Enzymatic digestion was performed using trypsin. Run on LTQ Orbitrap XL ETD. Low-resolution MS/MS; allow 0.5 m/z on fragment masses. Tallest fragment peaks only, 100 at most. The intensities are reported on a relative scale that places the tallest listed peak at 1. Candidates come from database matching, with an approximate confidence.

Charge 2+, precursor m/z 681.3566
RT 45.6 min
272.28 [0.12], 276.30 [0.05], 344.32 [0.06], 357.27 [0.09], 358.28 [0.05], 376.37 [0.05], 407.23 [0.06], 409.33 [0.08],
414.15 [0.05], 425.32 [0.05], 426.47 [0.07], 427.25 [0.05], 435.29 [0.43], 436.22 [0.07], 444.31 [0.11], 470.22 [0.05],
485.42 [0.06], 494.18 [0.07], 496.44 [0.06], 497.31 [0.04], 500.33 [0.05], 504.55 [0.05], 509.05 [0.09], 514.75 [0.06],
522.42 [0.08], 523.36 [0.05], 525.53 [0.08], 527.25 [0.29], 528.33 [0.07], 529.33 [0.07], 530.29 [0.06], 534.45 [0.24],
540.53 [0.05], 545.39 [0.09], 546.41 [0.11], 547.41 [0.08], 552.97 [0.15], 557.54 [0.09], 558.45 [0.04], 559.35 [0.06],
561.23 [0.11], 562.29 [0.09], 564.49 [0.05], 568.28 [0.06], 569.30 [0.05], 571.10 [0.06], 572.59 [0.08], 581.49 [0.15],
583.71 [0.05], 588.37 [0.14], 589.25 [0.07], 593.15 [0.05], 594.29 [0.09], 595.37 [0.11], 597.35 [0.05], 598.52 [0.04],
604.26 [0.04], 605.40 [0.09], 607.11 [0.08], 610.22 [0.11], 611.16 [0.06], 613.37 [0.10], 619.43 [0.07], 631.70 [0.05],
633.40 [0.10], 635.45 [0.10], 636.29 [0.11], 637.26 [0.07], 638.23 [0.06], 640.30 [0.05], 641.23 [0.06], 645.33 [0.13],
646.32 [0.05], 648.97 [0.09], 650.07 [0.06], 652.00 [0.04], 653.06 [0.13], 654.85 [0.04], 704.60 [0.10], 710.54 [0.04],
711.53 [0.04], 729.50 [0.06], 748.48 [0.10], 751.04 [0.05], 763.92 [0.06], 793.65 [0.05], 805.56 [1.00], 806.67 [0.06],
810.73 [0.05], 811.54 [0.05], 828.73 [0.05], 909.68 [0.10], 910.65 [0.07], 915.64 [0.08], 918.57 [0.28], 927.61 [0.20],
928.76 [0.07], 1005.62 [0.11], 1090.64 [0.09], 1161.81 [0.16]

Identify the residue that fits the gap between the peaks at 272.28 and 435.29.
The gap amounts to 163.01; the matching residue is tyrosine (Y) at residue mass 163.06.

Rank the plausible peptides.
TVNELGDVVYPR
P(correct): 99%
Other possibilities: none found

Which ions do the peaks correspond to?
272.28: y2 | 435.29: y3 | 534.45: y4 | 633.40: y5 | 748.48: y6 | 805.56: y7 | 918.57: y8 | 1161.81: y10 | 581.49: y10 2+ | 444.31: b4 | 729.50: b7 | 927.61: b9 | 1090.64: b10 | 597.35: b6-NH3 | 811.54: b8-NH3 | 436.22: y3 isotope | 806.67: y7 isotope | 928.76: b9 isotope

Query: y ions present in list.
y2, y3, y4, y5, y6, y7, y8 and y10.

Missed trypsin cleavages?
Count: 0.